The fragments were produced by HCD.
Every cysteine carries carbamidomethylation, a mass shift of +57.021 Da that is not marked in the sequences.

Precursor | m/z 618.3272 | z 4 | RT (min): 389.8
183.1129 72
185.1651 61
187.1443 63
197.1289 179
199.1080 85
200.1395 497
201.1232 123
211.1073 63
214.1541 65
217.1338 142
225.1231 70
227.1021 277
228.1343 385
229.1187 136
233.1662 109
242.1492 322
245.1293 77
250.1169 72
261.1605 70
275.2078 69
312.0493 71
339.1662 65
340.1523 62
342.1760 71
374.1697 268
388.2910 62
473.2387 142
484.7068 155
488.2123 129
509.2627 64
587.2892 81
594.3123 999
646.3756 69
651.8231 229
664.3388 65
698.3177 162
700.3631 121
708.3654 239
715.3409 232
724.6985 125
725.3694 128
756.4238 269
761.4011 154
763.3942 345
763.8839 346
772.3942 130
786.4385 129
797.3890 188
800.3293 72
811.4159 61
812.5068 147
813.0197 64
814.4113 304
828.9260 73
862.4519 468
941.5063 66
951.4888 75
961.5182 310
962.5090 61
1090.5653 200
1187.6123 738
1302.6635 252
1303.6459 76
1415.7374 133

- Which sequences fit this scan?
  NLNPFEVLQIDPEVTDEEIKK, probability 99%

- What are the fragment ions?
  275.2078 y2 +KK; 388.2910 y3 +I; 646.3756 y5 +EE; 761.4011 y6 +D; 862.4519 y7 +T; 961.5182 y8 +V; 1090.5653 y9 +E; 1187.6123 y10 +P; 594.3123 y10++; 651.8231 y11++ +D; 1415.7374 y12 +I; 708.3654 y12++; 772.3942 y13++ +Q; 828.9260 y14++ +L; 228.1343 b2 +NL; 342.1760 b3 +N; 715.3409 b6 +PFE; 814.4113 b7 +V; 763.3942 y13-H2O++; 763.8839 y13-NH3++; 211.1073 b2-NH3; 698.3177 b6-NH3; 797.3890 b7-NH3; 200.1395 a2; 183.1129 internal-VT-H2O; 199.1080 internal-PE-CO; 201.1232 internal-VT; 214.1541 internal-LQ-CO; 217.1338 internal-PF-CO; 227.1021 internal-PE; 229.1187 internal-EV; 242.1492 internal-LQ; 245.1293 internal-PF; 374.1697 internal-PFE; 473.2387 internal-PFEV; 488.2123 internal-NPFE

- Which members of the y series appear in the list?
  y2, y3, y5, y6, y7, y8, y9, y10, y11, y12, y13 and y14.

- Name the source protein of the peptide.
  DnaJ homolog subfamily C member 8 (DNAJC8, O75937), residues 55 to 75.

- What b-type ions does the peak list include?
  b2, b3, b6 and b7.